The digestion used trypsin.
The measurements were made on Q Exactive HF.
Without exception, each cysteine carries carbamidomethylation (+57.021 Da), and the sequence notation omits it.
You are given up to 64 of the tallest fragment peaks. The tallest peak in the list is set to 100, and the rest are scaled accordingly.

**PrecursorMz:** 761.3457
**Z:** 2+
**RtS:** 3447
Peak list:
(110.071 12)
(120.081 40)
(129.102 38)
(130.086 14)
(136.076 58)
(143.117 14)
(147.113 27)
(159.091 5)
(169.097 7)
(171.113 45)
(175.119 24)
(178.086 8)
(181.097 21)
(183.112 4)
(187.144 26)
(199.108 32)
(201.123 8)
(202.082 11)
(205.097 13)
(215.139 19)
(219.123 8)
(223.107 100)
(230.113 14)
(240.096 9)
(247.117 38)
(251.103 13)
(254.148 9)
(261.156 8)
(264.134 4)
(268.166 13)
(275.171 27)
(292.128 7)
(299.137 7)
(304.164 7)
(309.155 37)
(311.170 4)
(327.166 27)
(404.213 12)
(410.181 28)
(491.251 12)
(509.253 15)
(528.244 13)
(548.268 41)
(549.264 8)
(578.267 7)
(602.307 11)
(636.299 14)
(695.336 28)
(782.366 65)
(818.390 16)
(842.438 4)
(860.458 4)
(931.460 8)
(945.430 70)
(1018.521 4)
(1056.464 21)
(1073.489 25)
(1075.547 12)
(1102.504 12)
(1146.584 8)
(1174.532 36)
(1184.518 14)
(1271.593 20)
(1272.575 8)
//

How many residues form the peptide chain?
14 residues.

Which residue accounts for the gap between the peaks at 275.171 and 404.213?
The spacing of 129.042 matches glutamate (E), whose residue mass is 129.043.

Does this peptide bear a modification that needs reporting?
No modifications to list.

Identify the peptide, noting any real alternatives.
  SYPTQYSFGSEGAK: near certain

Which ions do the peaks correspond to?
mz,ion
120.08,F immonium
129.10,y1-H2O
130.09,y1-NH3
136.08,Y immonium
147.11,y1
171.11,int. PT-CO
181.10,int. PT-H2O
199.11,int. PT
201.12,y2-NH3
205.10,int. FG
223.11,a2
230.11,int. TQ
251.10,b2
264.13,int. QY-CO
275.17,y3
292.13,int. QY
309.16,int. PTQ-H2O
327.17,int. PTQ
404.21,y4
528.24,y10-H2O 2+
548.27,y6
636.30,y12 2+
695.34,y7
782.37,y8
945.43,y9
1056.46,y10-NH3
1073.49,y10
1174.53,y11
1271.59,y12